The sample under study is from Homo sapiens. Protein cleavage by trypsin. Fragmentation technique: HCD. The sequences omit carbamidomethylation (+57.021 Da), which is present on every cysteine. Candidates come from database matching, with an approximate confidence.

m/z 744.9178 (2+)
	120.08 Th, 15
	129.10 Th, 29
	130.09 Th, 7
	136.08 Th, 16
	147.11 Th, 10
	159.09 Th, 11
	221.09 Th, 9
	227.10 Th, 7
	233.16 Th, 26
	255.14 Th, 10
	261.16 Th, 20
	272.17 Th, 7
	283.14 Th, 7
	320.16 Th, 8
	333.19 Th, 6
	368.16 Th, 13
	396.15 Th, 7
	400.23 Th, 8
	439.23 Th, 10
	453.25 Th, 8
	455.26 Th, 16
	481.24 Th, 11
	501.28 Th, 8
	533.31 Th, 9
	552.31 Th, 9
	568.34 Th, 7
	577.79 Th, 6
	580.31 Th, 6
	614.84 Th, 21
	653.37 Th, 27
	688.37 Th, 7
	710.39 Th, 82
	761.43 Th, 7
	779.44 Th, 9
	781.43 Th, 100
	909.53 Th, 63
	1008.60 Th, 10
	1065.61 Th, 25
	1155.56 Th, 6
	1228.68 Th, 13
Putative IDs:
1) LFYGVKAGPGVGAPR [0.99]
Matched intensity: 83%
Bond coverage: 10 of 14
From protein: Phostensin (PPP1R18, Q6NYC8)
Residues: 452-466
Taxon: Homo sapiens
Observed mass: 1487.821 Da
Order not shown by the fragments: P9-V11, G12-A13, P14-R15
Peak identities:
120.08  Imm-F
136.08  Imm-Y
221.09  int(YG)
233.16  a2
255.14  y2-NH3
261.16  b2
272.17  y2
283.14  int(AGPG)
320.16  int(YGV)
368.16  int(FYG)
400.23  y4
453.25  a4
455.26  y10(2+)
481.24  b4
533.31  y12(2+)
552.31  a5
580.31  b5
614.84  y13(2+)
653.37  y7
688.37  y14(2+)
710.39  y8
761.43  b7-H2O
779.44  b7
781.43  y9
909.53  y10
1008.60  y11
1065.61  y12
1228.68  y13